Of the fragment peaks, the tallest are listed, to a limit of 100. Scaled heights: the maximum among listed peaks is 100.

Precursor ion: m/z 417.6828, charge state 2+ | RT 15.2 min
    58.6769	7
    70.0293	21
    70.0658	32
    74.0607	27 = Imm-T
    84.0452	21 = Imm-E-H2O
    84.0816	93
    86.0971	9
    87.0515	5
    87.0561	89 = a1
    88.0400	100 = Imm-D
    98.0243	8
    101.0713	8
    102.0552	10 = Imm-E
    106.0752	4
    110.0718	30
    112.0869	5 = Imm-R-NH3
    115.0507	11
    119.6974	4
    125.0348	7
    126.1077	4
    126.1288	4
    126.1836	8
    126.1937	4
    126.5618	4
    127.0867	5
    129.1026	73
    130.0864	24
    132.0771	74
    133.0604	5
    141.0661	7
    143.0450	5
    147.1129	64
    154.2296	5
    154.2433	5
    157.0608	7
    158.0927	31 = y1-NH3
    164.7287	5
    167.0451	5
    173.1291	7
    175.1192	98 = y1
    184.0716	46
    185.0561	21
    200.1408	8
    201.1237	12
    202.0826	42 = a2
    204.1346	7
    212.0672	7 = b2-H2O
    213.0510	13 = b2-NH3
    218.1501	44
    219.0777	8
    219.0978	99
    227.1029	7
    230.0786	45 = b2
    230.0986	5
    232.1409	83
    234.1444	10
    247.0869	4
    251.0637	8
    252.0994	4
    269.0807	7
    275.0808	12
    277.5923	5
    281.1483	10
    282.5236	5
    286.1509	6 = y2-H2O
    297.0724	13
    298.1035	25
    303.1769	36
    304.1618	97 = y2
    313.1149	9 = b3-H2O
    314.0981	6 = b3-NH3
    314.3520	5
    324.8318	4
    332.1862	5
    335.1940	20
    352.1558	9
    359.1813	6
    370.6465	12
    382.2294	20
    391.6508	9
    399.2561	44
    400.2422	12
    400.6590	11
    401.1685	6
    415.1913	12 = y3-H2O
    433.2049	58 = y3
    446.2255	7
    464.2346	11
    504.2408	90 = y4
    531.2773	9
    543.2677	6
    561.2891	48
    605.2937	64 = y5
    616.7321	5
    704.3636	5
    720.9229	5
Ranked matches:
1) NDTAEER (very high)
Chemical formula: C31H51N11O16 | Theoretical neutral mass: 833.3515 Da | Precursor mass error: -0.6 ppm | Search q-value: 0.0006

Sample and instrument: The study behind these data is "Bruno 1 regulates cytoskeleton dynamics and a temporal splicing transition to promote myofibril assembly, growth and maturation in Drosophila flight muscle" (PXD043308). Sampled organism(s): Drosophila melanogaster. Sample conditions: material: flight muscle. Proteins were digested with trypsin. Setup: Q Exactive HF, HCD.